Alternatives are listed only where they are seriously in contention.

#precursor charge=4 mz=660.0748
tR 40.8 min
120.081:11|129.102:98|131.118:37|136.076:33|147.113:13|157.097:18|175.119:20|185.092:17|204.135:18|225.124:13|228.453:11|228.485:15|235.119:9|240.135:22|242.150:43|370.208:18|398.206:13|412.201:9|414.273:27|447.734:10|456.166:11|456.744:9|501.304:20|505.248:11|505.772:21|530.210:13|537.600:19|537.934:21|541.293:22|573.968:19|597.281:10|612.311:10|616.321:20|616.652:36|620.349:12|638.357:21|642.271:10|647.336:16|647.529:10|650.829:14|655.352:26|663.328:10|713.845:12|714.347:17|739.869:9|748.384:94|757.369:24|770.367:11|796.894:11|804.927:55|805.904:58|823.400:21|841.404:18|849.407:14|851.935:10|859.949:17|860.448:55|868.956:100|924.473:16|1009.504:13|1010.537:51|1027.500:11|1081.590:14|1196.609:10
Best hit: EKKPGDGEVSPSTEDAPFQHSPLGK
Estimated confidence: 99%
Modified residues: none | Molecular formula: C114H177N31O41 | Precursor error: -0.7 ppm | Explained intensity: 50% | Cleavages seen: 16 of 24 | Organism: Homo sapiens
Peak labels: 147.113: y1, 204.135: y2, 414.273: y4, 501.304: y5, 638.357: y6, 1010.537: y9, 505.772: y9++, 1081.590: y10, 541.293: y10++, 1196.609: y11, 663.328: y12++, 713.845: y13++, 757.369: y14++, 505.248: y14+++, 805.904: y15++, 537.600: y15+++, 849.407: y16++, 242.150: b4++, 655.352: b6, 841.404: b8, 1027.500: b10, 129.102: y1-H2O, 620.349: y6-H2O, 796.894: y15-H2O++, 240.135: b2-H2O, 823.400: b8-H2O, 412.201: b8-H2O++, 1009.504: b10-H2O, 398.206: int. KPGD, 530.210: int. PSTED, 597.281: int. PFQHS, 120.081: imm. F, 537.934: y15+++ iso1, 714.347: y13++ iso1

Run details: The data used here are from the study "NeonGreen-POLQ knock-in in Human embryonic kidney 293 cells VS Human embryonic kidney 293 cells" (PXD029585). Sample species: Homo sapiens. Conditions of this sample: strain: HEK-293T; material: nuclear extract; extract: mNeonGreen-Trap immunoprecipitation. The enzyme used for digestion was trypsin. MS2 spectra: HCD, acquired on Orbitrap Exploris 480.